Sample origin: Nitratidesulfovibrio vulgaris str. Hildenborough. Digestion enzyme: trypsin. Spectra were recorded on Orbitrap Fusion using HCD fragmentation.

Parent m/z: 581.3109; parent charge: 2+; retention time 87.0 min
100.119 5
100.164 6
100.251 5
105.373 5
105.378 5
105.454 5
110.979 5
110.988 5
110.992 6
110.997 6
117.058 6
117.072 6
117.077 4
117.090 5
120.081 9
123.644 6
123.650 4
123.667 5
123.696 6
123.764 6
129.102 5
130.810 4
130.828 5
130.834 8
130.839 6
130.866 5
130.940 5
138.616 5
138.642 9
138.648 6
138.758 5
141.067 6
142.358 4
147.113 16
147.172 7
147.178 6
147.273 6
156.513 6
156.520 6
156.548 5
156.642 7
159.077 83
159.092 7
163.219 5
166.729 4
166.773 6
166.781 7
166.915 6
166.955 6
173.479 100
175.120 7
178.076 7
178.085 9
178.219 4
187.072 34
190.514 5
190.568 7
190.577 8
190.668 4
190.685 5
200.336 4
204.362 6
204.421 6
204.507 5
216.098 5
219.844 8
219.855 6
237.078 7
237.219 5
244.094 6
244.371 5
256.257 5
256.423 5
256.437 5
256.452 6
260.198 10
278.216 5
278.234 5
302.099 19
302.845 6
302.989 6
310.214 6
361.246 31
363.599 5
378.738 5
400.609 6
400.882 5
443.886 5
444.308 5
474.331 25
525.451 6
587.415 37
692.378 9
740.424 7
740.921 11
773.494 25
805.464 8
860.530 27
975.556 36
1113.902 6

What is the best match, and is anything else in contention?
DADSWLLTLK
Confidence in the match: 99%

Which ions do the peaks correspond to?
y1 147.11; y2 260.20; y3 361.25; y4 474.33; y5 587.42; y6 773.49; y7 860.53; y8 975.56; b2 187.07; b3 302.10; y1-H2O 129.10; y6-NH3(2+) 378.74; a2 159.08; imm. W 159.09

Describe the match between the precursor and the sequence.
We calculate m/z 581.3111, so the error is -0.4 ppm.

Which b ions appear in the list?
b2 and b3.

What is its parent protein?
Uncharacterized protein (DVU_2460, Q728Z2), residues 116 to 125.

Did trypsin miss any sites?
Missed cleavages: none.